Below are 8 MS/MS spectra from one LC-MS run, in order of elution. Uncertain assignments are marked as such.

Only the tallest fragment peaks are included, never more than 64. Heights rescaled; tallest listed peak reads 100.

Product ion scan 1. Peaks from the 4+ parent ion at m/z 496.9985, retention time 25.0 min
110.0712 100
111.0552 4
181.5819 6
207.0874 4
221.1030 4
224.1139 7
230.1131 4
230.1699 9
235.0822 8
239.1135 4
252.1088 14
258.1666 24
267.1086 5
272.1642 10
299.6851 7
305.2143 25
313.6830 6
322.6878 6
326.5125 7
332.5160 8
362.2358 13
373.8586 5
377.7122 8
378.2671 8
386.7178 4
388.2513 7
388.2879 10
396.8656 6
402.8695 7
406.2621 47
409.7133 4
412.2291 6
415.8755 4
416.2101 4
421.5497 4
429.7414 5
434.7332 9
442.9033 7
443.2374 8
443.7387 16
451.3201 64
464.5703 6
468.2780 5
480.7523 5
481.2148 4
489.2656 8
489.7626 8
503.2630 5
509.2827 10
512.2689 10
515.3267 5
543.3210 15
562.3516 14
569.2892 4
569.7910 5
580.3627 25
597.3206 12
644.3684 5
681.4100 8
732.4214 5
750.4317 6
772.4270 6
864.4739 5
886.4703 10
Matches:
* [TMTpro]-THTQNHNS[Phospho]TEK[TMTpro] [0.90]
* [TMTpro]-THTQNHNST[Phospho]EK[TMTpro] [0.05]
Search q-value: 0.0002
Protein match: Sentrin-specific protease 1 (PF3D7_1233900, Q8I583)
Neutral mass: 1983.965 Da
Annotated peaks for the first candidate: H immonium at 110.0712, y1 at 451.3201, b1 at 406.2621, y2 at 580.3627, intact tag at 305.2143, b5(2+) at 443.7387, b2 at 543.3210, y2-H2O at 562.3516, int(NH) at 252.1088, b2(2+) at 272.1642, b5 at 886.4703, b6(2+) at 512.2689, b5-H2O(2+) at 434.7332, a1 at 378.2671, y3 at 681.4100, b4-H2O(2+) at 377.7122, int(NH-CO) at 224.1139, b3-H2O(2+) at 313.6830, y4-H3PO4 at 750.4317, b3(2+) at 322.6878, b4 at 772.4270, b6-H2O(2+) at 503.2630, y5-H3PO4 at 864.4739, b7(2+)+i at 569.7910, b3 at 644.3684, a2 at 515.3267, int(HTQN) at 481.2148, int(HT) at 239.1135, b7(2+) at 569.2892, int(TQ) at 230.1131, int(HT-H2O) at 221.1030, b4(2+) at 386.7178

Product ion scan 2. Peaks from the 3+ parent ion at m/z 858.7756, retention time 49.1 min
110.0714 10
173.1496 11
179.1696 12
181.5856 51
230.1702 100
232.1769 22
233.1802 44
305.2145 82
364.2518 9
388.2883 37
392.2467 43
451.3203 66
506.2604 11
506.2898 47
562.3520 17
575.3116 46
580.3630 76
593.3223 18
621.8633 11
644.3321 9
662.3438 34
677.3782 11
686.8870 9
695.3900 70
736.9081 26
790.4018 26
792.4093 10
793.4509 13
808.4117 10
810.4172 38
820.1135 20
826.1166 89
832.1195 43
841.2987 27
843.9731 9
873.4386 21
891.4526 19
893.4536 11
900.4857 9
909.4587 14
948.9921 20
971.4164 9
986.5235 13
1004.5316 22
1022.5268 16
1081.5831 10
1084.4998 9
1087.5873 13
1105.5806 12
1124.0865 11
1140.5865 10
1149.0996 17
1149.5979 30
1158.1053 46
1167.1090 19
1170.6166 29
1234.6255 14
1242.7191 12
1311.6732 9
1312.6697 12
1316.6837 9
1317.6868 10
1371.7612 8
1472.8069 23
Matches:
* [TMTpro]-SNSS[Phospho]QTITEK[TMTpro]DDEK[TMTpro] [0.90]
* [TMTpro]-SNS[Phospho]SQTITEK[TMTpro]DDEK[TMTpro] [0.05]
Protein match: Vacuolar protein sorting-associated protein 9, putative (PF3D7_0815800, Q8IAZ5)
Neutral mass: 2573.305 Da
Annotated peaks for the first candidate: parent-H3PO4(3+) at 826.1166, intact tag at 305.2145, y2 at 580.3630, y3 at 695.3900, y1 at 451.3203, b2 at 506.2898, b3-H2O at 575.3116, b1 at 392.2467, y4 at 810.4172, b4-H3PO4 at 662.3438, b5-H3PO4 at 790.4018, y7(2+) at 736.9081, y7 at 1472.8069, b7-H3PO4 at 1004.5316, b12-H3PO4(2+) at 948.9921, b6-H3PO4 at 891.4526, b3 at 593.3223, y2-H2O at 562.3520, b9-H3PO4 at 1234.6255, y8(2+) at 793.4509, y5 at 1242.7191, b8-H3PO4 at 1105.5806, y5(2+) at 621.8633, y3-H2O at 677.3782, y4-H2O at 792.4093, b7-H2O at 1084.4998, a1 at 364.2518, b6-H2O at 971.4164, y9(2+) at 843.9731, y6 at 1371.7612

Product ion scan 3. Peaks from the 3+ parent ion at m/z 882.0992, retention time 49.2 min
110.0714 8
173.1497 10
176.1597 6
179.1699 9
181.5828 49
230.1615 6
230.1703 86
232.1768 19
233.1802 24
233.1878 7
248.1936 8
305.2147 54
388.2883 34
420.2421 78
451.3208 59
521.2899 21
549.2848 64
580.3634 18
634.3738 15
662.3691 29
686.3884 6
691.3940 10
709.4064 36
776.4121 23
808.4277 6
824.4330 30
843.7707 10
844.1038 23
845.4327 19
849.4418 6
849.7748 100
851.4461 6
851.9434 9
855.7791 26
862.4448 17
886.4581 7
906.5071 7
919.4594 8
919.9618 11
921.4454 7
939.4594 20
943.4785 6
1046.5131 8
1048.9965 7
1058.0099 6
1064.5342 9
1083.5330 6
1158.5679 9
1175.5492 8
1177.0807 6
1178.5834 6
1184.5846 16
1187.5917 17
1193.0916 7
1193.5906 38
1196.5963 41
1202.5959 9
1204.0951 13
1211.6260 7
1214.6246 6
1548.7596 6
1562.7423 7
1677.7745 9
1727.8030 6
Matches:
* [TMTpro]-DEINS[Phospho]SNEK[TMTpro]DDEEK[TMTpro] [0.95]
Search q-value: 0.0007
Protein match: Serine/threonine-protein phosphatase (PF3D7_1018200, C6S3C9)
Neutral mass: 2643.276 Da
Annotated peaks: b1 at 420.2421, b2 at 549.2848, y1 at 451.3208, intact tag at 305.2147, y3 at 709.4064, y4 at 824.4330, b3 at 662.3691, b4 at 776.4121, a2 at 521.2899, y5 at 939.4594, b5-H3PO4 at 845.4327, y2 at 580.3634, a3 at 634.3738, b11-H3PO4(2+)+i at 919.9618, y3-H2O at 691.3940, y9(2+)+i at 851.9434, b7-H3PO4 at 1046.5131, b11-H3PO4(2+) at 919.4594, b8-H3PO4 at 1175.5492, y5-H2O at 921.4454, parent-H3PO4(3+) at 849.4418, y9(2+) at 851.4461, y6(2+) at 686.3884

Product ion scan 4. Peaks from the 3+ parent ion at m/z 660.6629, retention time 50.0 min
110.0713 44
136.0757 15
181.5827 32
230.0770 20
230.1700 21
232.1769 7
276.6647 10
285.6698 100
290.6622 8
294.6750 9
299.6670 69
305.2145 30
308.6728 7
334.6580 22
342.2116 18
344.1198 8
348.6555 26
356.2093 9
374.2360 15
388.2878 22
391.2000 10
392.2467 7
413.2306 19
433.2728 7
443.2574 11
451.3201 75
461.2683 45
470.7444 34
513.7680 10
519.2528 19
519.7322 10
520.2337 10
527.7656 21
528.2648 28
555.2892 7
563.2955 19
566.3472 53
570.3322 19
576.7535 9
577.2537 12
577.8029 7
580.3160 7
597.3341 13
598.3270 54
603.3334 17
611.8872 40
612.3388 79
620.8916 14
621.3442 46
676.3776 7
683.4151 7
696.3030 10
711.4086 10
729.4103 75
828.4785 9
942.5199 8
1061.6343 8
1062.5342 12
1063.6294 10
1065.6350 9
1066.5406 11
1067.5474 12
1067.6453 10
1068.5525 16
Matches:
* [TMTpro]-SS[Phospho]HINDNVYDK[TMTpro] [0.80]
* [TMTpro]-S[Phospho]SHINDNVYDK[TMTpro] [0.15]
Protein match: Serine/threonine-protein phosphatase (PF3D7_1018200, C6S3C9)
Neutral mass: 1978.967 Da
Annotated peaks for the first candidate: y3 at 729.4103, y1 at 451.3201, b3-H3PO4(2+) at 299.6670, b3-H3PO4 at 598.3270, y2 at 566.3472, b2-H3PO4 at 461.2683, H immonium at 110.0713, b6-H3PO4(2+) at 470.7444, intact tag at 305.2145, b7-H3PO4(2+)+i at 528.2648, b3(2+) at 348.6555, b7-H3PO4(2+) at 527.7656, int(ND) at 230.0770, b5-H3PO4(2+) at 413.2306, Y immonium at 136.0757, b7(2+)+i at 577.2537, b4-H3PO4 at 711.4086, b3 at 696.3030, b6(2+)+i at 520.2337, b6(2+) at 519.7322, b4-H3PO4(2+) at 356.2093, b7(2+) at 576.7535, y4 at 828.4785, y5 at 942.5199, int(NDN) at 344.1198, b1 at 392.2467

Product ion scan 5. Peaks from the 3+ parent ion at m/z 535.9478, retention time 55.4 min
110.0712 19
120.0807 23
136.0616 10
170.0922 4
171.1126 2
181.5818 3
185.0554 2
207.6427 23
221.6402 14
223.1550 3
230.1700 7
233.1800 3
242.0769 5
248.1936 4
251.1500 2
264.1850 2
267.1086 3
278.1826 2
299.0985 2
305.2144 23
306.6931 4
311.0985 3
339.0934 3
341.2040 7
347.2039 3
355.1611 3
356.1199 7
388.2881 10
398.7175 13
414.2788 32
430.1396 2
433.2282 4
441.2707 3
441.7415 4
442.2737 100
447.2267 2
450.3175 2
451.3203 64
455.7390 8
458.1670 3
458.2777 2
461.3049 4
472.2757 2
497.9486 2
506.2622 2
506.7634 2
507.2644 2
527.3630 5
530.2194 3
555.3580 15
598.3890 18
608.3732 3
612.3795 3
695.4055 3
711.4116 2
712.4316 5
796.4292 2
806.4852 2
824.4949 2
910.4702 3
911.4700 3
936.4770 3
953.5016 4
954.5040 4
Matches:
* [TMTpro]-HIGS[Phospho]DNFK[TMTpro] [0.99]
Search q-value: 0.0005
Protein match: CRAL/TRIO domain-containing protein, putative (PF3D7_0626400, C6KTA0)
Neutral mass: 1604.822 Da
Annotated peaks: b1 at 442.2737, y1 at 451.3203, a1 at 414.2788, F immonium at 120.0807, intact tag at 305.2144, H immonium at 110.0712, y2 at 598.3890, b2 at 555.3580, b1(2+) at 221.6402, b5-H3PO4(2+) at 398.7175, b6-H3PO4(2+) at 455.7390, b4-H3PO4(2+) at 341.2040, y3 at 712.4316, a2 at 527.3630, b3(2+) at 306.6931, y6-H3PO4+i at 954.5040, y6-H3PO4 at 953.5016, y3-NH3 at 695.4055, b3 at 612.3795, b6-H3PO4 at 910.4702, b2(2+) at 278.1826, b5-H3PO4 at 796.4292, int(IG) at 171.1126

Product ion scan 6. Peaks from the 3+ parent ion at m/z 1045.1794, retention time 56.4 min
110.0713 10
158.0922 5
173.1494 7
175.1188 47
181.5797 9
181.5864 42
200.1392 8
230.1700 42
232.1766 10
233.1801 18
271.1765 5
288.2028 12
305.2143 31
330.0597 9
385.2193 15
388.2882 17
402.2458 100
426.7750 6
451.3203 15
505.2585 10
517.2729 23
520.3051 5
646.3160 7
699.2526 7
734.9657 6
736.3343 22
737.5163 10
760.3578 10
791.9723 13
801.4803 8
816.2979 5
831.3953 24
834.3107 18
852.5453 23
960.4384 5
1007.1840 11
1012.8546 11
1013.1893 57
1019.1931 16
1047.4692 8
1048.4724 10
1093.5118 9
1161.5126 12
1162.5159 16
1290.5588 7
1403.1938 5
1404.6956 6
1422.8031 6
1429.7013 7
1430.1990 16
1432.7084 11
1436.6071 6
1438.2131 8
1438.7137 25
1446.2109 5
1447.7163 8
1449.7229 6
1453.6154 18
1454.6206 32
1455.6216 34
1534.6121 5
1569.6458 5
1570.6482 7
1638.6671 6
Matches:
* [TMTpro]-K[TMTpro]DNK[TMTpro]S[Phospho]DYENSEANEDNIR [0.99]
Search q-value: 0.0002
Protein match: DNA-directed RNA polymerases I, II, and III subunit RPABC2, putative (PF3D7_0303300, O77315)
Neutral mass: 3132.516 Da
Annotated peaks: y3 at 402.2458, y1 at 175.1188, y12+2i at 1455.6216, y12+i at 1454.6206, intact tag at 305.2143, y7 at 831.3953, y4 at 517.2729, b2 at 852.5453, y12 at 1453.6154, y10+i at 1162.5159, y3-NH3 at 385.2193, b6-H3PO4(2+) at 791.9723, y2 at 288.2028, y10 at 1161.5126, b1 at 737.5163, y9+i at 1048.4724, y6 at 760.3578, y9 at 1047.4692, y5 at 646.3160, y11 at 1290.5588, b2(2+) at 426.7750, y1-NH3 at 158.0922, y2-NH3 at 271.1765, y8 at 960.4384

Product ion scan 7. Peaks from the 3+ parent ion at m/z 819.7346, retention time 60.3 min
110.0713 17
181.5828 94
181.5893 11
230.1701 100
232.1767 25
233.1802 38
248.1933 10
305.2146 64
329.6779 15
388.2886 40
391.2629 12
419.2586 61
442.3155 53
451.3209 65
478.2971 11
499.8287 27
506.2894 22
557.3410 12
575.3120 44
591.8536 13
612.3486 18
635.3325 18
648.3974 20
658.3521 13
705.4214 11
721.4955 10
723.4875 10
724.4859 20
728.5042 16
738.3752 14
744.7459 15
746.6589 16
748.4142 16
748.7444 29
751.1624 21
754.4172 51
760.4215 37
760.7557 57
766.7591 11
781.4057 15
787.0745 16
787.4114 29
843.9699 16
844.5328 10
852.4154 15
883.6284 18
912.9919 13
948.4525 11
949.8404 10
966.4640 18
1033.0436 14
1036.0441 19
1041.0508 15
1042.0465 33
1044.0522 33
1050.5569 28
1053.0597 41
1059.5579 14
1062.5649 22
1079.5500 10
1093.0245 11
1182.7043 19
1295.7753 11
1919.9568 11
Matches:
* [TMTpro]-NSS[Phospho]YNNLS[Phospho]DDK[TMTpro]K[TMTpro] [0.98]
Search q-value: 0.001
Protein match: PH domain-containing protein (PF3D7_1141300, Q8IHV2)
Neutral mass: 2456.182 Da
Annotated peaks: y1 at 451.3209, intact tag at 305.2146, b1 at 419.2586, y2(2+) at 442.3155, b3-H3PO4 at 575.3120, parent-H3PO4(3+)+i at 787.4114, y3(2+) at 499.8287, b2 at 506.2894, y6-H3PO4(2+) at 648.3974, y5-H3PO4 at 1182.7043, b6-H3PO4 at 966.4640, y2 at 883.6284, parent-H3PO4(3+) at 787.0745, y9-H3PO4(2+) at 843.9699, b5-H3PO4 at 852.4154, b4-H3PO4 at 738.3752, y5-H3PO4(2+) at 591.8536, a1 at 391.2629, y4(2+) at 557.3410, y7-H3PO4(2+) at 705.4214, a2 at 478.2971, y6-H3PO4 at 1295.7753, b7-H3PO4 at 1079.5500

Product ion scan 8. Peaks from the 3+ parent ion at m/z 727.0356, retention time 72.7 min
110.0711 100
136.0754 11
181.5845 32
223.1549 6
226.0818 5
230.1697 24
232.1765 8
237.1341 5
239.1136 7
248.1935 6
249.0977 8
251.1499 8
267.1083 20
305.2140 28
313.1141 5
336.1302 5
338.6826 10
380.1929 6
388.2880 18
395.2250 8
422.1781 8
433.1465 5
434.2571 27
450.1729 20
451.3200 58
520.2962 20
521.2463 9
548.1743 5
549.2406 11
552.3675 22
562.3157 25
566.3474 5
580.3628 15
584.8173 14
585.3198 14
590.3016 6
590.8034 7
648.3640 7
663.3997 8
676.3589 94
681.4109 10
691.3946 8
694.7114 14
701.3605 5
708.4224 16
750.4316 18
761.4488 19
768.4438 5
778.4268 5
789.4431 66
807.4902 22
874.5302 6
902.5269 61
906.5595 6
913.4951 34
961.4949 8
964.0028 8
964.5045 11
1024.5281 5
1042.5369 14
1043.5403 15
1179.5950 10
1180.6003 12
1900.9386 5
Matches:
* [TMTpro]-EQNILHEYS[Phospho]ETK[TMTpro] [0.99]
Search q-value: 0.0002
Protein match: WD repeat-containing protein, putative (PF3D7_1410300, Q8ILZ2)
Neutral mass: 2178.085 Da
Annotated peaks: H immonium at 110.0711, b3 at 676.3589, b4 at 789.4431, b5 at 902.5269, y1 at 451.3200, y5-H3PO4 at 913.4951, intact tag at 305.2140, b1 at 434.2571, b2 at 562.3157, y2 at 552.3675, int(HE) at 267.1083, b6(2+) at 520.2962, a4 at 761.4488, y4-H3PO4 at 750.4316, y6-H3PO4+i at 1043.5403, y6-H3PO4 at 1042.5369, b7(2+)+i at 585.3198, b7(2+) at 584.8173, y7-H3PO4+i at 1180.6003, Y immonium at 136.0754, y3 at 681.4109, y7-H3PO4 at 1179.5950, int(HE-H2O) at 249.0977, y3-H2O at 663.3997, int(LH) at 251.1499, a3 at 648.3640, int(HE-CO) at 239.1136, y7-H3PO4(2+)+i at 590.8034, int(LH-CO) at 223.1549, int(LHE) at 380.1929, y7-H3PO4(2+) at 590.3016, a5 at 874.5302

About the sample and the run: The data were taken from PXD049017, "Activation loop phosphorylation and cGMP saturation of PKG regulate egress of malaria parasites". Organism: Plasmodium falciparum 3D7. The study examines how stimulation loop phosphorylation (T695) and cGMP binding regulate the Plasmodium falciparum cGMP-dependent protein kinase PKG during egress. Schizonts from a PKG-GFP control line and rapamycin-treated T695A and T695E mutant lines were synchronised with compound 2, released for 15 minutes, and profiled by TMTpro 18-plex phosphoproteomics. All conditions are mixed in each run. Sample details: strain: 3D7; material: schizonts; treatment: compound 2 for 2 h then washout for 15 min; extract: phosphopeptides (SMOAC TiO2 and Fe-NTA), high pH reversed-phase fraction; tmt mix: PKG-GFP control, pkg T695A and pkg T695E lines (rapamycin treated), 3 biological x 2 technical replicates; fraction: 4. The proteins underwent trypsin digestion. The instrument in this experiment was Orbitrap Eclipse; ions were fragmented by HCD.